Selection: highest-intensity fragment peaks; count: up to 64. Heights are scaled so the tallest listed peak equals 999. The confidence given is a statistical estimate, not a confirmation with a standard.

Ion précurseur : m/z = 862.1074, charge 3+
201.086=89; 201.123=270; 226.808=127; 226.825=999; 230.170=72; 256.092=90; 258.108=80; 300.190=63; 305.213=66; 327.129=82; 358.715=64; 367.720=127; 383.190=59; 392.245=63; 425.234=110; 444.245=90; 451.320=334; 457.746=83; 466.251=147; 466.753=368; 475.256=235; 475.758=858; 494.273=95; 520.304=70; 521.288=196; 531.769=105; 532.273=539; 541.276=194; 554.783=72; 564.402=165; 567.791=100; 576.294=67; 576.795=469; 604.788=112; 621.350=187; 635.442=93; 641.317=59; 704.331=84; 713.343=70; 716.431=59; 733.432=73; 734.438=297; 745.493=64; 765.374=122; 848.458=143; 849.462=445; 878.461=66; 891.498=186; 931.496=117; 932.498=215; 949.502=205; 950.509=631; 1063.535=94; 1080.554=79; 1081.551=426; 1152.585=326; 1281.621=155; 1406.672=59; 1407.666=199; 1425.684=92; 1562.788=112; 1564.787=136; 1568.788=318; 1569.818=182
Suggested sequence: (tmtpro)-SEPM(ox)LNDTESYFNTAIK(tmtpro)
Estimated confidence: strong
Chemical formula: C101[13C]14H180N22[15N]4O38S
Intensity explained: 9%
Cleavages seen: 7 of 16
Neutral mass: 2583.300 Da
Residues whose order the peaks leave open: P3-M4, N6-T14
Annotated peaks: 451.320 y1 +K(tmtpro), 564.402 y2 +I, 635.442 y3 +A, 392.245 b1 +(tmtpro)-S, 521.288 b2 +E, 765.374 b4 +PM(ox), 878.461 b5 +L, 305.213 intact tag

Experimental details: Proteins were digested with trypsin. The measurements were made on Orbitrap Fusion Lumos.